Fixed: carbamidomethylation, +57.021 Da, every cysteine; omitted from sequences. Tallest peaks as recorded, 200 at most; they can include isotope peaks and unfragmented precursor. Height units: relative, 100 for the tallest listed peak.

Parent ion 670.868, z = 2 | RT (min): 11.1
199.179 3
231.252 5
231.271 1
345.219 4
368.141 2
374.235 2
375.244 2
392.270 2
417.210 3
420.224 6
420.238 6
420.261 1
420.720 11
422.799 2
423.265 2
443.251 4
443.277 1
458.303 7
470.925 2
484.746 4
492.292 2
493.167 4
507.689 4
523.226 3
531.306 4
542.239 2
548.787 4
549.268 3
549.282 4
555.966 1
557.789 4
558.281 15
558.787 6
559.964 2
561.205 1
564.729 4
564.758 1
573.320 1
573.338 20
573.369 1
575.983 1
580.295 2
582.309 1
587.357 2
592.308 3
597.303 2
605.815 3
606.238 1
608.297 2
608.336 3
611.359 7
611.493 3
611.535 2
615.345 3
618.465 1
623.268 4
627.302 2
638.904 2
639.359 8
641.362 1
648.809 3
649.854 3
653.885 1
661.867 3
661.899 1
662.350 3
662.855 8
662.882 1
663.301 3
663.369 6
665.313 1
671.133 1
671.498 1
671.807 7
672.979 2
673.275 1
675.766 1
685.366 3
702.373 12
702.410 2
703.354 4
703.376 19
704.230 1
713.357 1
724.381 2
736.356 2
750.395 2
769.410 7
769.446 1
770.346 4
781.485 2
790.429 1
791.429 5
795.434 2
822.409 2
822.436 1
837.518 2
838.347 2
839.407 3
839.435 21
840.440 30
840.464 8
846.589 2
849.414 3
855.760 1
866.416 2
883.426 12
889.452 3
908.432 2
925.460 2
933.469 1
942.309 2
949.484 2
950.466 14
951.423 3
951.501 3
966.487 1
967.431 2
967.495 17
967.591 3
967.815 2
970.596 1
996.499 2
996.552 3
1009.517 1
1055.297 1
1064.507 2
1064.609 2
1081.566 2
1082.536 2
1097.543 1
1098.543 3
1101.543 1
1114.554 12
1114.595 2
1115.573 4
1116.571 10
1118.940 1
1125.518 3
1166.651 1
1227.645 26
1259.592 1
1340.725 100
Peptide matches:
1) LLFQHEDLIGR | near certain, 99%
Modifications: none | Elemental formula: C61H97N17O17 | Intensity explained: 46% | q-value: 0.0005 | Protein: Piwi-like protein 1 (Piwil1, Q9JMB7) | Protein positions: 150-160 | Protein's organism: Mus musculus | Cleavage: one end was not made by the enzyme
Identified fragments: a2 at 199.179; y3 at 345.219; y7++ at 420.224; y4 at 458.303; y9-H2O++ at 548.787; y9-NH3++ at 549.268; y9++ at 557.789; y5 at 573.338; y10-NH3++ at 605.815; b5 at 639.359; parent-H2O++ at 661.867; parent-NH3++ at 662.350; y6 at 702.373; b6-H2O at 750.395; y7-NH3 at 822.409; y7 at 839.435; b7-NH3 at 866.416; b7 at 883.426; y8-H2O at 949.484; y8-NH3 at 950.466; y8 at 967.495; b8 at 996.499; y9-NH3 at 1097.543; y9 at 1114.554; y10 at 1227.645; parent at 1340.725

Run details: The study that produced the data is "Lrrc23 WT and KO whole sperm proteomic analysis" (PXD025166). Organism of origin: Mus musculus. Conditions of this sample: material: sperm; genotype: wild type; extract: urea lysate, trypsin digest. Digestion protease: trypsin. The instrument used was timsTOF Pro.